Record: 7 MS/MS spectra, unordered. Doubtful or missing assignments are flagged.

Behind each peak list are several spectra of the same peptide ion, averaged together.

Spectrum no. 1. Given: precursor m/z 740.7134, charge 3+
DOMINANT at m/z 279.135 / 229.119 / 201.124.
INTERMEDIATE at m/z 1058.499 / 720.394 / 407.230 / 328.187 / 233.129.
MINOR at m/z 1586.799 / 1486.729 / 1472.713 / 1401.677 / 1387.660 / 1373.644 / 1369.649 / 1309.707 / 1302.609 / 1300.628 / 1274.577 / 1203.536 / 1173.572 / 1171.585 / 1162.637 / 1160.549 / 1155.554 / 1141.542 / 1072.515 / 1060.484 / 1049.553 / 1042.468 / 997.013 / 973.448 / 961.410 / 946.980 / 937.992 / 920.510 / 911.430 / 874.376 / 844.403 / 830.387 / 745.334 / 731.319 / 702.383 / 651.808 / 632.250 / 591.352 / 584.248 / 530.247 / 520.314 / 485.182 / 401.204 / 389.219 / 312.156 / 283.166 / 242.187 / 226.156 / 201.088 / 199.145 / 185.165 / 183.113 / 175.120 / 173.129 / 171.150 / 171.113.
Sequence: DLVVDMTHFIESLEAIKPY
ID confidence: almost certain, 99%
Calculated monoisotopic mass: 2219.1184 Da
Protein match: Fumarate reductase iron-sulfur subunit (frdB, P0AC47)
Location: 102-120
Identified fragments: 171.150 (VV-CO internal); 199.145 (VV internal); 201.088 (EA internal); 201.124 (a2); 226.156 (KP internal); 229.119 (b2); 242.187 (IK internal); 279.135 (y2); 328.187 (b3); 389.219 (y3-H2O); 401.204 (SLEA internal); 407.230 (y3); 485.182 (DMTH internal); 520.314 (y4); 591.352 (y5); 702.383 (y6-H2O); 720.394 (y6); 911.430 (b8); 920.510 (y8); 946.980 (y16(2+)); 1049.553 (y9); 1058.499 (b9); 1162.637 (y10); 1171.585 (b10); 1300.628 (b11); 1309.707 (y11); 1369.649 (b12-H2O); 1387.660 (b12)

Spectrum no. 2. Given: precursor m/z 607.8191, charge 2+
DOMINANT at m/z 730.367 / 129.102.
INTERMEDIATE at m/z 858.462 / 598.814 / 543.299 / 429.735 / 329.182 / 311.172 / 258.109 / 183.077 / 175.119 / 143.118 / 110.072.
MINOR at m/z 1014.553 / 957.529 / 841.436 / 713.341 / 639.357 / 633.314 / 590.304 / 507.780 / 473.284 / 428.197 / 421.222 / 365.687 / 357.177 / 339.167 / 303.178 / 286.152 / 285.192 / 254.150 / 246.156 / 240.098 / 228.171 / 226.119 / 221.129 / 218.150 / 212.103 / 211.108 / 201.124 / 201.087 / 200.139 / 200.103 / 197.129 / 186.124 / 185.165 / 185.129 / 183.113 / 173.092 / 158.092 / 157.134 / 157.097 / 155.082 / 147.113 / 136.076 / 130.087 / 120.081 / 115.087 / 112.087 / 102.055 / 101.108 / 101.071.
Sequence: EAGVKPC(cam)GLGAR
ID confidence: almost certain, 99%
Calculated monoisotopic mass: 1213.6237 Da
Protein match: Aminomethyltransferase (gcvT, P27248)
Location: 213-224
Identified fragments: 101.108 (imm K); 102.055 (a1); 112.087 (imm R-NH3); 129.102 (GV-CO internal); 157.097 (GV internal); 158.092 (y1-NH3); 173.092 (a2); 175.119 (y1); 183.077 (b2-H2O); 201.087 (b2); 228.171 (VK internal); 240.098 (b3-H2O); 246.156 (y2); 258.109 (b3); 285.192 (GVK internal); 286.152 (y3-NH3); 303.178 (y3); 329.182 (a4); 339.167 (b4-H2O); 357.177 (b4); 365.687 (y7(2+)); 421.222 (y8-NH3(2+)); 428.197 (PC(cam)GL internal); 429.735 (y8(2+)); 473.284 (y5); 507.780 (y10(2+)); 543.299 (y11(2+)); 598.814 (precursor-H2O(2+)); 633.314 (y6); 713.341 (y7-NH3); 730.367 (y7); 841.436 (y8-NH3); 858.462 (y8); 957.529 (y9); 1014.553 (y10)

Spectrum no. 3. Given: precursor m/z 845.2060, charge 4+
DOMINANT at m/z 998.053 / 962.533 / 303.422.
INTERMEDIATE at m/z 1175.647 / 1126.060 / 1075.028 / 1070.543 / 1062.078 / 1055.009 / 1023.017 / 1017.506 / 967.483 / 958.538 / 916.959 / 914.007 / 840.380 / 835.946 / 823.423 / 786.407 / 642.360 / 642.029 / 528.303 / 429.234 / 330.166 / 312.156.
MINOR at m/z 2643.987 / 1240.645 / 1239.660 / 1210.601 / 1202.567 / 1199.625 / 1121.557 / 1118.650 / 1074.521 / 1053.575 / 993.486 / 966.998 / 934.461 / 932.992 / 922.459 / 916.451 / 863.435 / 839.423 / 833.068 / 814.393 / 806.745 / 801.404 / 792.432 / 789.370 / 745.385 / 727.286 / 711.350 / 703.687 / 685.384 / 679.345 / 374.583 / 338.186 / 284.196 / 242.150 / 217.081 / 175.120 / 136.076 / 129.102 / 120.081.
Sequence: DTIVVTAAEQNLQAPGVSTITADEIRKNPVAR
ID confidence: highly likely, 90%
Calculated monoisotopic mass: 3376.7950 Da
Protein match: Ferrienterobactin receptor (fepA, P05825)
Location: 34-65
Identified fragments: 175.120 (y1); 217.081 (b2); 242.150 (LQ internal); 312.156 (b3-H2O); 330.166 (b3); 429.234 (b4); 528.303 (b5); 642.029 (y18(3+)); 642.360 (y18(3+) M+1); 685.384 (y12(2+)); 792.432 (y14(2+)); 835.946 (y15(2+)); 914.007 (y17(2+)); 962.533 (y18(2+)); 998.053 (y19(2+)); 1053.575 (y20-NH3(2+)); 1062.078 (y20(2+)); 1175.647 (y22(2+)); 1239.660 (y23(2+))

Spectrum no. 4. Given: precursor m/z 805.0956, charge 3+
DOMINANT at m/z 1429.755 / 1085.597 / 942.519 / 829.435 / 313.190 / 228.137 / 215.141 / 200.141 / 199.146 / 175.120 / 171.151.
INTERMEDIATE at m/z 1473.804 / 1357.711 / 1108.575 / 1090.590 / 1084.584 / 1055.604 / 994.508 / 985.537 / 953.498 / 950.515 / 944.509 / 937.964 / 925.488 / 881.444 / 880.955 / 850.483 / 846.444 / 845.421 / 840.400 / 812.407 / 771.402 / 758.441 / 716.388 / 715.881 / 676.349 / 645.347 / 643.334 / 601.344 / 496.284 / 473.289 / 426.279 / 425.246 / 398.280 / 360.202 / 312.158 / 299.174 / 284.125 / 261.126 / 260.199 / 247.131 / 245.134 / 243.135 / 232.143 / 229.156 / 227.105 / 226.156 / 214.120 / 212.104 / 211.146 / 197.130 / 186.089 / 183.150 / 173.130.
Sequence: EISLAEAPKFAEAIINN(deam)QIQGR
ID confidence: highly likely, 95%
Calculated monoisotopic mass: 2412.2649 Da
Identified fragments: 175.120 (y1); 215.141 (a2); 232.143 (y2); 243.135 (b2); 299.174 (IQG internal); 312.158 (b3-H2O); 360.202 (y3); 425.246 (b4-H2O); 473.289 (y4); 496.284 (b5-H2O); 601.344 (y5); 643.334 (b6); 716.388 (y6); 850.483 (y15(2+)); 950.515 (y17(2+)); 1357.711 (b13)

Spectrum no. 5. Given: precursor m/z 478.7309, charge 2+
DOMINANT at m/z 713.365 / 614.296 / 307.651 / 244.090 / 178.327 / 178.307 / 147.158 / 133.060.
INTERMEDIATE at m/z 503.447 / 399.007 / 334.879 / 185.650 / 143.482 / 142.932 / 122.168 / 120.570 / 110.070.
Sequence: DQVHSNTR
ID confidence: highly likely, 90%
Calculated monoisotopic mass: 955.4472 Da
Protein match: Biotin sulfoxide reductase (bisC, P20099)
Location: 49-56
Identified fragments: 110.070 (imm H); 244.090 (b2); 307.651 (y5(2+)); 614.296 (y5); 713.365 (y6)

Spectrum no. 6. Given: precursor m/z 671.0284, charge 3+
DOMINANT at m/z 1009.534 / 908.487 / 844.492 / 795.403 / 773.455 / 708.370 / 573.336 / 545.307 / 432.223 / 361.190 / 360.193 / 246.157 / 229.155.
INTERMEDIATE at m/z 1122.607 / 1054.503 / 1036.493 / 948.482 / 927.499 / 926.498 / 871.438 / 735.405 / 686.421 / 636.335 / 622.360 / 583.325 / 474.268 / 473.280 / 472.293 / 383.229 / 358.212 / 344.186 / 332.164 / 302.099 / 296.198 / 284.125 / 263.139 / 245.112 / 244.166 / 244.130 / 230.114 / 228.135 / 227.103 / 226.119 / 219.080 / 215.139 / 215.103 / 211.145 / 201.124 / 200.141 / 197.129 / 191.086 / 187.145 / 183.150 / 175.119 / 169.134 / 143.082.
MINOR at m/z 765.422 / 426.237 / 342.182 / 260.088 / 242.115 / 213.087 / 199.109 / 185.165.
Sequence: EPKVEAVADDLASLVLDAR
ID confidence: highly likely, 90%
Competing matches: DPKIEAVADDLASLVLDAR, less likely, 10%
Calculated monoisotopic mass: 2010.0633 Da
Identified fragments for the leading candidate: 175.119 (y1); 199.109 (a2); 227.103 (b2); 246.157 (y2); 302.099 (ADD internal); 474.268 (y4); 573.336 (y5); 636.335 (b6-H2O); 686.421 (y6); 735.405 (b7-H2O); 773.455 (y7); 844.492 (y8); 1036.493 (b10-H2O); 1054.503 (b10)

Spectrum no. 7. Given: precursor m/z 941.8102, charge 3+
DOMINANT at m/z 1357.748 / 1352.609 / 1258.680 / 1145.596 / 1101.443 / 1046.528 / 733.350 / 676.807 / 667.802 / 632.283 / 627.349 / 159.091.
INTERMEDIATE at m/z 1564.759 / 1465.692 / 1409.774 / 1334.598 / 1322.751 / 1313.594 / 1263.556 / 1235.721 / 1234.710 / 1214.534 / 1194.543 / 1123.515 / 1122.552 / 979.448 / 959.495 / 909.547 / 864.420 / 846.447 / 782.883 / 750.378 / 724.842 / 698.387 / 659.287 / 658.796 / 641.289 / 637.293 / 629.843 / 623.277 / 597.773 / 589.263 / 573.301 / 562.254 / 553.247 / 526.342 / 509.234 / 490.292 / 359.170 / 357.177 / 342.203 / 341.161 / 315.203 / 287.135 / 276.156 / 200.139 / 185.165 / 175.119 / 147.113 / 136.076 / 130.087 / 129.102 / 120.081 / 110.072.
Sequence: ELEHQLN(deam)DSGASAIVIVSNFAHTLEK
ID confidence: more likely than not, 75%
Competing matches: ELEHQLNDSGASAIVIVSN(deam)FAHTLEK, less likely, 25%
The peaks do not settle the modification site.
Protein match: Long-chain-fatty-acid--CoA ligase (fadD, P69451)
Location: 112-137
Identified fragments for the leading candidate: 110.072 (imm H); 120.081 (imm F); 129.102 (y1-H2O); 130.087 (y1-NH3); 147.113 (y1); 276.156 (y2); 287.135 (GASA internal); 357.177 (QLN(deam) internal); 490.292 (y4); 509.234 (b4); 573.301 (y10(2+)); 589.263 (b11-H2O(2+)); 627.349 (y5); 629.843 (y11(2+)); 637.293 (b5); 698.387 (y6); 724.842 (b14-H2O(2+)); 733.350 (b6-NH3); 750.378 (b6); 959.495 (y8); 1046.528 (y9); 1145.596 (y10); 1258.680 (y11); 1357.748 (y12)

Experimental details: Source species: Escherichia coli. Fragment ions were generated by HCD.